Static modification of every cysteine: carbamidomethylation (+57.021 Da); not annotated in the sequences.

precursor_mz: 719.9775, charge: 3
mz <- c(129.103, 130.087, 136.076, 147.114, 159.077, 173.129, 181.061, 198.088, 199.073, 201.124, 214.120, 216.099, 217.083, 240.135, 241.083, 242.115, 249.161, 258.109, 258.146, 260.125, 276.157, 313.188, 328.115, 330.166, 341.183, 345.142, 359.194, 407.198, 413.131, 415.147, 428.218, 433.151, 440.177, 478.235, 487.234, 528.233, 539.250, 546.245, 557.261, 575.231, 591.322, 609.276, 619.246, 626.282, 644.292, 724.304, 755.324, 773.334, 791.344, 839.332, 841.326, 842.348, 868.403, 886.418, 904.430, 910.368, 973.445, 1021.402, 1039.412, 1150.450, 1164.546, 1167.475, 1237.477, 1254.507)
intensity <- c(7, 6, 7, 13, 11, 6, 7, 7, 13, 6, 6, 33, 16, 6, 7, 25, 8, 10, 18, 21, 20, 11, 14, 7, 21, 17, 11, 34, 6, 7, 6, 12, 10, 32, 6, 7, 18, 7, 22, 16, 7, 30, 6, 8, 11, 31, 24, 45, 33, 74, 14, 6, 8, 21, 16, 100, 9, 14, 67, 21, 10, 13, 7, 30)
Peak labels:
- y8, 910.368
- y7, 839.332
- y9, 1039.412
- b8-H2O, 773.334
- y3, 407.198
- b8, 791.344
- int(SQ), 216.099
- y4, 478.235
- y6, 724.304
- y11, 1254.507
- y5, 609.276
- b3-H2O, 242.115
- b6-H2O, 557.261
- b9-H2O, 886.418
- b4-H2O, 341.183
- b3, 260.125
- y10-NH3, 1150.450
- y2, 276.157
- y2-H2O, 258.146
- int(SQE), 345.142
- y10-H2O²⁺, 575.231
- b9, 904.430
- int(SE), 217.083
- y9-H2O, 1021.402
- y10, 1167.475
- y1, 147.114
- int(SE-H2O), 199.073
- b2, 159.077
- b7-H2O, 644.292
- b4, 359.194
- int(QE), 258.109
- b10-H2O, 973.445
- int(SEI), 330.166
- y1-H2O, 129.103
- int(SQ-H2O), 198.088
- y11-NH3, 1237.477
- b5-H2O, 428.218
- y1-NH3, 130.087
- int(TV), 201.124
- int(TV-CO), 173.129
- y11-NH3²⁺, 619.246
Best candidate: TGTVSESEISQEADDMAMEK
Confidence: very strong
Explained intensity: 81%
From protein: DNA repair protein XRCC4 (XRCC4, Q13426)
Protein positions: 44-63
Protein's organism: Homo sapiens

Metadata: Sample: Homo sapiens. Which fragmentation method? HCD.